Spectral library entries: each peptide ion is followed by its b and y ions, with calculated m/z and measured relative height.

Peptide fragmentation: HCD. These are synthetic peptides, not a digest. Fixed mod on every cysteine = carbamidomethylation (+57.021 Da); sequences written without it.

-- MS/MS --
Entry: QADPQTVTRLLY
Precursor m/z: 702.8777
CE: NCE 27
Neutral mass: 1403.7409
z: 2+
Ion m/z	Abund	Ion
182.081	0.18	y(1)
200.103	0.25	b(2)
295.165	0.12	y(2)
315.130	0.33	b(3)
412.183	0.06	b(4)
499.257	0.09	b(9)++
540.241	0.02	b(5)
545.816	0.59	y(9)++
555.799	0.28	b(10)++
564.350	0.09	y(4)
603.330	0.23	y(10)++
612.341	0.16	b(11)++
641.289	0.03	b(6)
665.398	0.38	y(5)
740.357	0.04	b(7)
764.466	0.27	y(6)
865.514	0.39	y(7)
993.573	0.10	y(8)
997.506	0.02	b(9)
1090.625	1.00	y(9)
1110.590	0.08	b(10)
1205.652	0.29	y(10)
1276.690	0.04	y(11)

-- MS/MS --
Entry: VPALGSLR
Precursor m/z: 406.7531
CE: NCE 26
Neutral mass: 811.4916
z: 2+
Ion m/z	Abund	Ion
175.119	0.02	y(1)
197.128	0.06	b(2)
268.166	0.04	b(3)
357.219	1.00	y(7)++
375.235	0.01	y(3)
381.250	0.01	b(4)
432.257	0.19	y(4)
545.341	0.26	y(5)
616.378	0.38	y(6)
713.430	0.14	y(7)

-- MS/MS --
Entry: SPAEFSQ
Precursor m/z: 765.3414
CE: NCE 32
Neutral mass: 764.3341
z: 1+
Ion m/z	Abund	Ion
147.076	0.26	y(1)
185.092	0.29	b(2)
234.108	0.25	y(2)
256.129	0.49	b(3)
381.177	0.12	y(3)
385.172	1.00	b(4)
532.240	0.38	b(5)
619.272	0.10	b(6)

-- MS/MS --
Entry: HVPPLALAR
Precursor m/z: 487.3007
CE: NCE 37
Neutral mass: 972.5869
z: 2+
Ion m/z	Abund	Ion
175.119	0.07	y(1)
237.135	0.34	b(2)
320.711	0.08	y(6)++
359.240	0.02	y(3)
369.237	0.10	y(7)++
430.277	0.05	y(4)
543.361	0.05	y(5)
640.414	0.17	y(6)
737.467	1.00	y(7)
836.535	0.05	y(8)

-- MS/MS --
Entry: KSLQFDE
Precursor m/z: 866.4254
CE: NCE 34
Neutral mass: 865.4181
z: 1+
Ion m/z	Abund	Ion
148.060	0.41	y(1)
216.134	0.35	b(2)
263.087	0.66	y(2)
329.218	0.55	b(3)
410.156	0.70	y(3)
457.277	0.58	b(4)
538.214	0.43	y(4)
604.345	0.63	b(5)
651.298	0.16	y(5)
719.372	1.00	b(6)
738.330	0.06	y(6)

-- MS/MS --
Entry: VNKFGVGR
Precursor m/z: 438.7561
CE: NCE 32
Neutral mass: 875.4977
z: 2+
Ion m/z	Abund	Ion
175.119	0.21	y(1)
214.119	0.09	b(2)
232.140	0.05	y(2)
331.209	0.04	y(3)
332.200	0.15	y(6)++
342.214	0.01	b(3)
388.230	0.60	y(4)
389.222	0.20	y(7)++
489.282	0.05	b(4)
535.299	1.00	y(5)
645.372	0.01	b(6)
663.394	0.38	y(6)
777.437	0.12	y(7)

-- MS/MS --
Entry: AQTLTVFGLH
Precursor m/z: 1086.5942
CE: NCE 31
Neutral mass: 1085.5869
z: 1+
Ion m/z	Abund	Ion
156.077	0.70	y(1)
200.103	0.15	b(2)
269.161	0.16	y(2)
301.151	0.24	b(3)
326.182	0.40	y(3)
473.251	1.00	y(4)
515.282	0.14	b(5)
572.319	0.29	y(5)
614.351	0.09	b(6)
673.367	0.27	y(6)